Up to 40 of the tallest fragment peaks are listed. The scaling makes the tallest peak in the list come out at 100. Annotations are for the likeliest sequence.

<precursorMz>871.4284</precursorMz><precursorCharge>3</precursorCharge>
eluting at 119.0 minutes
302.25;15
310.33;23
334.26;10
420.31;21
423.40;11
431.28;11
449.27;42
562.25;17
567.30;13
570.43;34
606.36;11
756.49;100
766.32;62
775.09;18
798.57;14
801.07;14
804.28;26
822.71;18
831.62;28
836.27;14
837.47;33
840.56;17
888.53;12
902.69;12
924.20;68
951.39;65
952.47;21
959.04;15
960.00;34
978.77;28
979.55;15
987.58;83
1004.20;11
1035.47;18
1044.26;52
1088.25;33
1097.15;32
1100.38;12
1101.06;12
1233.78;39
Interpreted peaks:
y3	420.31
y5	606.36
y6	766.32
y7	837.47
y8	951.39
y16 2+	902.69
y17 2+	959.04
y18 2+	987.58
y19 2+	1044.26
y20 2+	1100.38
y22 3+	804.28
b15 2+	775.09
b17 2+	888.53
b18 2+	924.20
b19 2+	1004.20
b21 2+	1097.15
b23 2+	1233.78
b16 2+ or y14 2+	831.62
y8 iso1	952.47
Leading candidate: DSPLLIGLAAHEEDSLNAC[Carbamidomethyl]SVC[Carbamidomethyl]LK
Assignment confidence: high, 99%
PTMs: carbamidomethylation on C19 and carbamidomethylation on C22; Elemental formula: C110H182N30O39S2; Mass error: +0.5 ppm; Backbone bonds with an ion: 13 of 23; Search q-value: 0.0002; Species: Drosophila melanogaster

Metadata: The specimen is from Drosophila melanogaster. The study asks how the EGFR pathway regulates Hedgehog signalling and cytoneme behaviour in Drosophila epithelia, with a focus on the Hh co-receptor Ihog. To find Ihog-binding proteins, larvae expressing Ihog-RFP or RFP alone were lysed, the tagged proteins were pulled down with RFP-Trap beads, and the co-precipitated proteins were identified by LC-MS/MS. Conditions of this sample: material: whole larvae; genotype: act-Gal4, Gal80ts > UAS-Ihog-RFP; treatment: RFP-Trap pull-down of Ihog-RFP; time: 18 h transgene expression; extract: RFP-Trap immunoprecipitate. The sample was digested using trypsin. Instrument: LTQ Orbitrap Velos (fragmentation by CID). The fragment scans are low resolution (about ±0.5 m/z).